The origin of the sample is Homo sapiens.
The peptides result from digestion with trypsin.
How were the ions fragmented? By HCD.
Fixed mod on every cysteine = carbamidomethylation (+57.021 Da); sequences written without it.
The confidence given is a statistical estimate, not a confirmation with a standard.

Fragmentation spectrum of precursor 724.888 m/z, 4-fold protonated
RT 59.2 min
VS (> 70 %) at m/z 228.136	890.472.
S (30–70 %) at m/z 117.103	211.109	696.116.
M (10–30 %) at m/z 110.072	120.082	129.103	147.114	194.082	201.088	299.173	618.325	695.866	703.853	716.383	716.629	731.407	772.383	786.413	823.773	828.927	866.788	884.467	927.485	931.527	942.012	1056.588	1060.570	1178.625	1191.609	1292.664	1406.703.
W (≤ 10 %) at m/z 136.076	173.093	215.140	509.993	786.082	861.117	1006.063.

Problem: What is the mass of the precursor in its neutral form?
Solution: 2895.523 Da. Working: subtract the proton mass 1.00728 from the m/z, then multiply by 4.

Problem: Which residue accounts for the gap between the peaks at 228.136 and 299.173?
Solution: The residue mass of alanine (A) is 71.037, which matches the gap of 71.037.

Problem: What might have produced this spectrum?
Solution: VQAELDETKIILHNTMESLLERGEK
Assignment confidence: 0.99
Close rivals: nothing close

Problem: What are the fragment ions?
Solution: {"110.072": "immonium H", "129.103": "y1-18", "147.114": "y1", "173.093": "internal-AE-28", "201.088": "internal-AE", "211.109": "b2-17", "228.136": "b2", "299.173": "b3", "618.325": "y5", "703.853": "y12^2", "731.407": "y6", "772.383": "y13^2", "786.082": "y20^3", "786.413": "y20^3+i", "823.773": "y21^3", "828.927": "y14^2", "866.788": "y22^3", "890.472": "y23^3", "931.527": "y8", "942.012": "y16^2", "1006.063": "y17^2", "1056.588": "y18^2", "1060.570": "y9", "1178.625": "y20^2", "1191.609": "y10", "1292.664": "y11", "1406.703": "y12"}

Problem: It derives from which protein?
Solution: Synaptobrevin homolog YKT6 (YKT6, O15498), residues 142 to 166.